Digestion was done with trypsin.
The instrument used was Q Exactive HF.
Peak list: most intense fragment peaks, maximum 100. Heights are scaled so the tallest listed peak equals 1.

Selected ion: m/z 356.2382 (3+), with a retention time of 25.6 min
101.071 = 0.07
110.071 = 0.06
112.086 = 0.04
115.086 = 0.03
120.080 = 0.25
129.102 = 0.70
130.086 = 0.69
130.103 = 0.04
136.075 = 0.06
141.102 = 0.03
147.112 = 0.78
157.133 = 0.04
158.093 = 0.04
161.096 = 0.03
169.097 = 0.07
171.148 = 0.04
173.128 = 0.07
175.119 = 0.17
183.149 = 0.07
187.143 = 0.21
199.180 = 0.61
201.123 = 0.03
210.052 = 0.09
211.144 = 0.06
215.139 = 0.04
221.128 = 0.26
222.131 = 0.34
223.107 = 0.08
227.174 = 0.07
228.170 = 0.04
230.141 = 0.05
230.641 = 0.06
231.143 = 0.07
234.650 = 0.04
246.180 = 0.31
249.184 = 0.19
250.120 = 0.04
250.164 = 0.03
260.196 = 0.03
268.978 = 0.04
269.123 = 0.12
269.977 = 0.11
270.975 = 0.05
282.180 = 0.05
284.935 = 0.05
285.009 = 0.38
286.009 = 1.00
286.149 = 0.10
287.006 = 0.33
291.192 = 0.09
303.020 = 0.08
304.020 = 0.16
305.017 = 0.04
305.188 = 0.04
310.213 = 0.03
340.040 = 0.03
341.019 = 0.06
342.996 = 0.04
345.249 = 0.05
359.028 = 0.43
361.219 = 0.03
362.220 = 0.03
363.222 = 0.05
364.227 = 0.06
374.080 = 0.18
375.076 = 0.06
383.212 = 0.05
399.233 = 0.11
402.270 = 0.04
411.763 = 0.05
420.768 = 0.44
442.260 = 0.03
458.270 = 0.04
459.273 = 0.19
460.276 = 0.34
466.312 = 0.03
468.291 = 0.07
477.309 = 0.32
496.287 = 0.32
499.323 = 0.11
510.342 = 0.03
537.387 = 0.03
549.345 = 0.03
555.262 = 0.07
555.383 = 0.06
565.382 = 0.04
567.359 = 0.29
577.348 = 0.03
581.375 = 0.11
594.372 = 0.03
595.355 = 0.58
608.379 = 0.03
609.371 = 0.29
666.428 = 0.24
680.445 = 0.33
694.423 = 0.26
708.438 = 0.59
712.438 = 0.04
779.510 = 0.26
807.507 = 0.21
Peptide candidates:
1. LIERPIVVK (confidence 0.99)
Molecular formula: C50H91N13O12 | Theoretical neutral mass: 1065.6910 Da | Precursor error: +1.6 ppm | Intensity explained: 34% | Backbone bonds with an ion: 7 of 8 | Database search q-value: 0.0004 | Neutral mass: 1065.693 Da
Annotated peaks: {"R-17 immonium": 112.086, "y1-18": 129.102, "y1-17": 130.086, "y1-18 13C": 130.103, "y1": 147.112, "y3^2": 173.128, "a2": 199.180, "b2": 227.174, "y2-18": 228.170, "y2": 246.180, "b5^2": 305.188, "int PIV": 310.213, "y3": 345.249, "int IER": 399.233, "y7-18^2": 411.763, "y7^2": 420.768, "int RPIV": 466.312, "y8^2": 477.309, "int IERP": 496.287, "y5": 555.383, "a5": 581.375, "b5": 609.371}